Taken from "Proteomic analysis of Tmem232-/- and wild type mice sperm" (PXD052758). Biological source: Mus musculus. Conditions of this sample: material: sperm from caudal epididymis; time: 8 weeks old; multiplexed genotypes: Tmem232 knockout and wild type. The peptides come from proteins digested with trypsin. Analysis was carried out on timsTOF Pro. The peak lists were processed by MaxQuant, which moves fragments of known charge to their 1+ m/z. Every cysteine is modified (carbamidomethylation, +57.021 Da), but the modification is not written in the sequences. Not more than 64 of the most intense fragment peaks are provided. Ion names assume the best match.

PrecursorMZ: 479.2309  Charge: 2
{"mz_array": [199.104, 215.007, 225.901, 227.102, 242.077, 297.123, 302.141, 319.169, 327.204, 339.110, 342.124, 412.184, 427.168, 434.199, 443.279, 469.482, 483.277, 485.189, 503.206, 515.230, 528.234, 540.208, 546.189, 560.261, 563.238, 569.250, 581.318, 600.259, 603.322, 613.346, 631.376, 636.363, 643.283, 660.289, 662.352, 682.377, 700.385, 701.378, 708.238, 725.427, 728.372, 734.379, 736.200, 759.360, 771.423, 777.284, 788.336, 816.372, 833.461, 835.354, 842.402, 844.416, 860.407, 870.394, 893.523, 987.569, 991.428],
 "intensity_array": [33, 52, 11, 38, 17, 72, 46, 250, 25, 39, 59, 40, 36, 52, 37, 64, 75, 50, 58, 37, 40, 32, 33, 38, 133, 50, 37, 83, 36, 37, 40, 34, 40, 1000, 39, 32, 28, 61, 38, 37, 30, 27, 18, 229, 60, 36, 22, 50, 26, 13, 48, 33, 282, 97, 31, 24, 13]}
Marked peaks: y3 +SGR = 319.169 | y4 +D = 434.199 | y5 +E = 563.238 | y6 +P = 660.289 | y7 +V = 759.360 | y8 +T = 860.407 | b2 +PT = 199.104 | y3-NH3 = 302.141 | y8-H2O = 842.402 | int. PE = 227.102
Assignment: PTVPEDSGR - 99%
Calculated monoisotopic mass: 956.4563 Da
Precursor error: -9.5 ppm
Intensity explained: 53%
Backbone bonds with an ion: 6 of 8
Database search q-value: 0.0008
Specificity: one end was not made by the enzyme